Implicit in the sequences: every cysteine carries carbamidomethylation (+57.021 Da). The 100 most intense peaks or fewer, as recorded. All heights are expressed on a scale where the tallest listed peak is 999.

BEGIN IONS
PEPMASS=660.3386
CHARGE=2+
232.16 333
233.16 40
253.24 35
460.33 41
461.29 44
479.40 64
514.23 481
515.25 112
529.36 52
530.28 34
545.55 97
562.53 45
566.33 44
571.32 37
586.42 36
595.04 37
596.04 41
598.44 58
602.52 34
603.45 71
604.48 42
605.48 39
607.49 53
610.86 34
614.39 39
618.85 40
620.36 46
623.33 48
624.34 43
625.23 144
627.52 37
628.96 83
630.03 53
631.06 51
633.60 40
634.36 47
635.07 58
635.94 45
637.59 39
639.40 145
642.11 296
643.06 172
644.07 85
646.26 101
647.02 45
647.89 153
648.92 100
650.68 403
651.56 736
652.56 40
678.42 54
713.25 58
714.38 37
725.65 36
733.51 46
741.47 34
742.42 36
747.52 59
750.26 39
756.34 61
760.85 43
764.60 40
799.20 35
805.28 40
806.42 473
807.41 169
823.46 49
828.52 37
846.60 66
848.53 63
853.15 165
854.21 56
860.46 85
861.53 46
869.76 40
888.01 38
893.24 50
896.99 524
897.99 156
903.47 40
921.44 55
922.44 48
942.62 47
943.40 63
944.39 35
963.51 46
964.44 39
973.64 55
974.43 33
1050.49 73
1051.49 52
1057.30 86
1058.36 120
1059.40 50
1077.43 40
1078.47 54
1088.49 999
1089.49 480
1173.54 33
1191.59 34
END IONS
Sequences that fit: {"IREDGAAFLDGR": "99%"}
Modifications: none
Molecular formula: C56H90N18O19
Monoisotopic mass: 1318.6630 Da
Mass error: -0.2 ppm
Intensity explained: 45%
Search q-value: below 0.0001
Measured neutral mass: 1318.663 Da
Assignments: b10 (1088.49), prec-H2O²⁺ (651.56), b4 (514.23), b10 isotope (1089.49), y8 (806.42), y2 (232.16), y8 isotope (807.41), b6-NH3 (625.23), b4 isotope (515.25), b8 (860.46), y10 (1050.49), b7 (713.25), b9 (973.64), y9 (921.44), y6 (678.42), y10 isotope (1051.49), b8 isotope (861.53), y4 (460.33), y9-H2O (903.47), b5 (571.32), b2-NH3 (253.24)

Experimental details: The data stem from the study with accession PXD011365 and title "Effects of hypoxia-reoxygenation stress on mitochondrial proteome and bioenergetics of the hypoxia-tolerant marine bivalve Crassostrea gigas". Species: Magallana gigas. Proteins were cut into peptides with trypsin. Fragment masses are of low resolution, good to about 0.5 m/z.